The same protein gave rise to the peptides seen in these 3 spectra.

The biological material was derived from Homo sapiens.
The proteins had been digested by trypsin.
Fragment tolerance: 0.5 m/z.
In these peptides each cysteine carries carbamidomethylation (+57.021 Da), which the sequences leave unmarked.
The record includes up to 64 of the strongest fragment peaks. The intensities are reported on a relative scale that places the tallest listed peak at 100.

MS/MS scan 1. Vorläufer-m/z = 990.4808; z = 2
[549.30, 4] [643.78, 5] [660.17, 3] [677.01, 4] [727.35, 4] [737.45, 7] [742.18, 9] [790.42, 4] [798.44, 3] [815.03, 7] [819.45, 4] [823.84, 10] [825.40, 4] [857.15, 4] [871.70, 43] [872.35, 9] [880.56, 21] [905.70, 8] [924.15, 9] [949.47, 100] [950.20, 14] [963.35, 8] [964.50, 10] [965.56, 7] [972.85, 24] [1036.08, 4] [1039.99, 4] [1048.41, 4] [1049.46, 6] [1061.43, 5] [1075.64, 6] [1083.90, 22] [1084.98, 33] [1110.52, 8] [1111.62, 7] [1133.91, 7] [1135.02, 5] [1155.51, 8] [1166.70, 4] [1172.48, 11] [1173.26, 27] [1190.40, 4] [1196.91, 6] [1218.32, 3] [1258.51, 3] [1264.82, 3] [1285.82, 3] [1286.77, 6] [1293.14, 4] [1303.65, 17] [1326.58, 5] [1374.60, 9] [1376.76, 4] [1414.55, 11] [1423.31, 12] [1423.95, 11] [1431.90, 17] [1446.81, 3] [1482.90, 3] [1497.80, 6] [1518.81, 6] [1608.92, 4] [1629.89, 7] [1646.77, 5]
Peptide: QLYEEEIRELQSQISD
Reliability: 99%
What each peak is:
* 549.30 = y5
* 790.42 = y7 +LQ
* 1075.64 = y9 +RE
* 1446.81 = y12 +EEI
* 905.70 = b7
* 1303.65 = b10 +REL
* 1431.90 = b11 +Q
* 1518.81 = b12 +S
* 1646.77 = b13 +Q
* 880.56 = b14^2+ +I
* 924.15 = b15^2+ +S
* 1285.82 = b10-H2O
* 1286.77 = b10-NH3
* 1629.89 = b13-NH3
* 871.70 = b14-H2O^2+

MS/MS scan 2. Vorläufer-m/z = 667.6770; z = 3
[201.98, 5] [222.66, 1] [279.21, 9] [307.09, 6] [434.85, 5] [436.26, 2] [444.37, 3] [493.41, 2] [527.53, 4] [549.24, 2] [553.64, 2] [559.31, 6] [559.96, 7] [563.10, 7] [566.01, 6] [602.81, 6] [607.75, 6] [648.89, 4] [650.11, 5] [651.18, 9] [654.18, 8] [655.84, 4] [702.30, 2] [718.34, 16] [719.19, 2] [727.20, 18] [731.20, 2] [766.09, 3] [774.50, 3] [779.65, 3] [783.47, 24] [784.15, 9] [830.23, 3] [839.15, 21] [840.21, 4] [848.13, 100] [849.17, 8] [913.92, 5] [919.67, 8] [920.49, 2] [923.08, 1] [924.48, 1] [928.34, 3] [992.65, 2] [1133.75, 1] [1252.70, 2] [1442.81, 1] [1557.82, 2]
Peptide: YE[Methyl]ELQSLAGKHGDDLRR
Reliability: 90%
What each peak is:
* 444.37 = y3 +LRR
* 559.31 = y4 +D
* 434.85 = y7^2+ +HGD
* 527.53 = y9^2+ +GK
* 563.10 = y10^2+ +A
* 727.20 = y13^2+ +QSL
* 783.47 = y14^2+ +L
* 848.13 = y15^2+ +E
* 919.67 = y16^2+ +E[Methyl]
* 307.09 = b2 +YE[Methyl]
* 436.26 = b3 +E
* 549.24 = b4 +L
* 1442.81 = b13
* 1557.82 = b14 +D
* 779.65 = b14^2+
* 913.92 = b16^2+ +LR
* 774.50 = y14-H2O^2+
* 839.15 = y15-H2O^2+
* 279.21 = a2
* 654.18 = y12-H2O^2+ or y12-NH3^2+
* 718.34 = y13-NH3^2+ or y13-H2O^2+

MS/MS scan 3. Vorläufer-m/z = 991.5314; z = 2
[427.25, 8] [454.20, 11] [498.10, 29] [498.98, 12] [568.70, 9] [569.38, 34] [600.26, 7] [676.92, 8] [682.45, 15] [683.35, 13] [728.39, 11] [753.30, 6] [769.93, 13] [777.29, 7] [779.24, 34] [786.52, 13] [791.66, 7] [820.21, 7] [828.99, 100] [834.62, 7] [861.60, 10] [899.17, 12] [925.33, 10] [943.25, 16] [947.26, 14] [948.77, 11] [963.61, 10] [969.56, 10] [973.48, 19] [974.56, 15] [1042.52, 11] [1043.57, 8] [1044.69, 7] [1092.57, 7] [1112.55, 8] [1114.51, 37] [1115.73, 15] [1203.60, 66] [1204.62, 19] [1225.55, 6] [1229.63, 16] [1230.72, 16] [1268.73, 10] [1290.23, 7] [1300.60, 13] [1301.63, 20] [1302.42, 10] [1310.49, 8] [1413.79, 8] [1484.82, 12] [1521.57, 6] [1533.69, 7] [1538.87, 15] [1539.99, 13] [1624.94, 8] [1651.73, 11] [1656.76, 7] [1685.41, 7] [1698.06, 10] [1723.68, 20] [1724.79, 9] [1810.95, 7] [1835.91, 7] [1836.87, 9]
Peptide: [Delta:H(2)C(2)]-ASLEAAIADAEQRGELAIK
Reliability: 90%
What each peak is:
* 786.52 = y7
* 1114.51 = y10 +AEQ
* 1229.63 = y11 +D
* 1300.60 = y12 +A
* 1413.79 = y13 +I
* 1484.82 = y14 +A
* 943.25 = y18^2+
* 427.25 = b4
* 498.10 = b5 +A
* 569.38 = b6 +A
* 682.45 = b7 +I
* 753.30 = b8 +A
* 676.92 = b13^2+
* 1651.73 = b16 +GEL
* 1835.91 = b18 +AI
* 1521.57 = b15-NH3
* 1538.87 = b15 or y15-NH3
* 498.98 = b5 M+1
* 1836.87 = b18 M+1

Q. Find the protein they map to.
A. Keratin, type II cytoskeletal 8 (KRT8, P05787).

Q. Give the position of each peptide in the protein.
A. QLYEEEIRELQSQISD (226-241), YEELQSLAGKHGDDLRR (286-302), ASLEAAIADAEQRGELAIK (329-347).

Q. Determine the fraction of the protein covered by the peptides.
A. 52 out of 483 residues (11%).